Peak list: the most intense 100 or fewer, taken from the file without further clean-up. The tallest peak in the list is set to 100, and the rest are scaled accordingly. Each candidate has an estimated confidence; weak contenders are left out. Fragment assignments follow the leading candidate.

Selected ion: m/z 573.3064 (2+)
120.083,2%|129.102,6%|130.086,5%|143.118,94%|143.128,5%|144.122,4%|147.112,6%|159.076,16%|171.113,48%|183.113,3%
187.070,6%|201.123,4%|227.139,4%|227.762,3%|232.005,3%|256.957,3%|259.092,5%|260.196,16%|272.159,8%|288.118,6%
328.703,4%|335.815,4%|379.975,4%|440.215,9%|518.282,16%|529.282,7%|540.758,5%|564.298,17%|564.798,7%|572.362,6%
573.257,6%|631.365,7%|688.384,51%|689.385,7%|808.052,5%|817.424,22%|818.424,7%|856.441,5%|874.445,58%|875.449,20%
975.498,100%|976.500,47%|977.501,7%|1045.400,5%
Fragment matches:
147.112: y1 +K
260.196: y2 +L
518.282: y4 +EE
631.365: y5 +I
688.384: y6 +G
817.424: y7 +E
874.445: y8 +G
975.498: y9 +T
171.113: b2 +AV
272.159: b3 +T
129.102: y1-H2O
130.086: y1-NH3
856.441: y8-H2O
440.215: b5-H2O
143.118: a2
564.298: p-H2O++
159.076: internal TG
183.113: internal VT-H2O
187.070: internal GE
201.123: internal VT
259.092: internal EE
288.118: internal TGE
144.122: a2 13C
564.798: p-H2O++ 13C
689.385: y6 13C
818.424: y7 13C
875.449: y8 13C
976.500: y9 13C
977.501: y9 13C2
Top candidate: AVTGEGIEELK
ID confidence: 0.99
Competing matches: none in contention
Modified residues: none; Elemental formula: C49H84N12O19; Calculated monoisotopic mass: 1144.5976 Da; Intensity explained: 90%; Cleavages seen: 8 of 10; Source protein: GTP-binding protein 10 (GTPBP10, A4D1E9); Organism: Homo sapiens

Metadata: The sample material stems from Homo sapiens. Fragmentation was carried out by HCD.